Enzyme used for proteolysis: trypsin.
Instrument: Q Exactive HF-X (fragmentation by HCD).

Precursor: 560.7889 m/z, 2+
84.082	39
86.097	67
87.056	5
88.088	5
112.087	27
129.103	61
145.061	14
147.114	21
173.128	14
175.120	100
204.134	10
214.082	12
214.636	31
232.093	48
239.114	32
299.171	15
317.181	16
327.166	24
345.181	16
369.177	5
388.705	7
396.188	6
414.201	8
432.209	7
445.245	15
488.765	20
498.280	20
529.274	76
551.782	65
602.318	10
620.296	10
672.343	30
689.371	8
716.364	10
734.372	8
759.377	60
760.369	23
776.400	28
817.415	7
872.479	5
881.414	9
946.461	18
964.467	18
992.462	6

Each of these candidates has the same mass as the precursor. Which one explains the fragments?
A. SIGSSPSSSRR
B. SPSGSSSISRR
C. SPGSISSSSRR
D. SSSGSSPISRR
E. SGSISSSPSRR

SGSISSSPSRR, listed as E.

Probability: 99%
Fragment annotation: y1+ at 175.120 | y6+ at 689.371 | y7+ at 776.400 | y7++ at 388.705 | y8++ at 445.245 | y9++ at 488.765 | b2+ at 145.061 | b3+ at 232.093 | b4+ at 345.181 | b5+ at 432.209 | b10+ at 946.461 | y4-NH3+ at 498.280 | y6-NH3+ at 672.343 | y7-NH3+ at 759.377 | b3-H2O+ at 214.082 | b4-H2O+ at 327.166 | b5-H2O+ at 414.201 | a4+ at 317.181 | p-H2O++ at 551.782 | immonium L/I at 86.097 | immonium R-NH3 at 112.087